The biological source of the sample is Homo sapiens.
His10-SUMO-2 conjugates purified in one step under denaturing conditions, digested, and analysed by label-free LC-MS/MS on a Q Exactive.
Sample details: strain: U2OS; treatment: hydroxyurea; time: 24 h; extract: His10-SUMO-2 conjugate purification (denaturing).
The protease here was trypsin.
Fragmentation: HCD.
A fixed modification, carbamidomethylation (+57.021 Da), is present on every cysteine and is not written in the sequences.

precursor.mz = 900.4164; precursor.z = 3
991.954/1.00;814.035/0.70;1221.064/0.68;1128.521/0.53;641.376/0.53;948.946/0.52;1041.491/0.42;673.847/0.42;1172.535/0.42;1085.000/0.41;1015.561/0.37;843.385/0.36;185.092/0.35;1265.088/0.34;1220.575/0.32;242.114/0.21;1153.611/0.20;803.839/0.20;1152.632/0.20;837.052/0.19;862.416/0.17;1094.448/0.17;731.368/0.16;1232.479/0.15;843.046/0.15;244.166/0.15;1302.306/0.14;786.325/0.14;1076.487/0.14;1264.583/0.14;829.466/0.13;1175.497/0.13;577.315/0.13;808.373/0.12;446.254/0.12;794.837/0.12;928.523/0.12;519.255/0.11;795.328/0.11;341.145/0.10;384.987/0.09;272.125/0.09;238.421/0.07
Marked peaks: y(19)^2+ at 991.954 | y(22)^2+ at 1128.521 | y(6) at 641.376 | y(20)^2+ at 1041.491 | y(13)^2+ at 673.847 | y(21)^2+ at 1085.000 | y(10) at 1015.561 | b(10)-H2O at 843.385 | internal-SP at 185.092 | y(24)^2+ at 1220.575 | b(3)-H2O at 242.114 | y(11) at 1152.632 | y(16)^2+ at 862.416 | y(14)^2+ at 731.368 | y(21)-NH3^2+ at 1076.487 | y(8) at 829.466 | y(9) at 928.523 | internal-SPS at 272.125
Possible sequences:
  ATSPSSSVSGDFDDGHHSVSTPGPSRK (99%)
Theoretical neutral mass: 2698.2219 Da
Backbone bonds with an ion: 13 of 26
Neutral mass: 2698.227 Da